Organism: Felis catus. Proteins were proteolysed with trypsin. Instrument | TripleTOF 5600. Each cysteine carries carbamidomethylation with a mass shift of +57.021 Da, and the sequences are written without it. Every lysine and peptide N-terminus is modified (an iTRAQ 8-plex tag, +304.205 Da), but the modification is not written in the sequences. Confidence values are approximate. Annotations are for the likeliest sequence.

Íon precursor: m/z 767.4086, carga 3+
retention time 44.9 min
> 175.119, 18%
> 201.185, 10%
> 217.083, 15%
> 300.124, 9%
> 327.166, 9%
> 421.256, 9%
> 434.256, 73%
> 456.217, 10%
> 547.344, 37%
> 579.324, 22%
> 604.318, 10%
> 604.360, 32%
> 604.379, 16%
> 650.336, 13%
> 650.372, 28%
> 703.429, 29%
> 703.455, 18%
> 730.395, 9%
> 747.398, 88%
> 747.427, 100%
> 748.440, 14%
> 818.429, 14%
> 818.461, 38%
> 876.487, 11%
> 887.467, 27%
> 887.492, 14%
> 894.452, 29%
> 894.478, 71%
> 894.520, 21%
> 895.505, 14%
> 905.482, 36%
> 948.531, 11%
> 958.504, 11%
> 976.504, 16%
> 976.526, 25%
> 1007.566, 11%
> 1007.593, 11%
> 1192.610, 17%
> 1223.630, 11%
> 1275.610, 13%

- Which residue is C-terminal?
  Residue: arginine (R).

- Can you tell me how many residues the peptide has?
  A total of 19 residues.

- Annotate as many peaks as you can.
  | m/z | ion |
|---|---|
| 175.119 | y1 |
| 217.083 | internal TD |
| 327.166 | internal PAGT |
| 421.256 | y3 |
| 434.256 | b1 |
| 547.344 | b2 |
| 579.324 | y5 |
| 604.360 | b3 |
| 650.372 | y6 |
| 703.429 | b4 |
| 730.395 | y7-NH3 |
| 747.427 | y7 |
| 818.461 | b5 |
| 876.487 | y8-H2O |
| 887.467 | b6-H2O |
| 894.478 | y8 |
| 905.482 | b6 |
| 948.531 | a7 |
| 958.504 | b7-H2O |
| 976.526 | b7 |
| 1007.566 | y9 |
| 1192.610 | b9 |
| 1223.630 | y11 |

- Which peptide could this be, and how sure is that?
  * EIGVDSATDTLFPAGTFVR, 99%

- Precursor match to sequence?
  The mass error is +1.6 ppm, as the calculated m/z is 767.4074.

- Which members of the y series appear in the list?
  y1, y3, y5, y6, y7, y8, y9 and y11.

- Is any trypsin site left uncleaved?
  None were missed.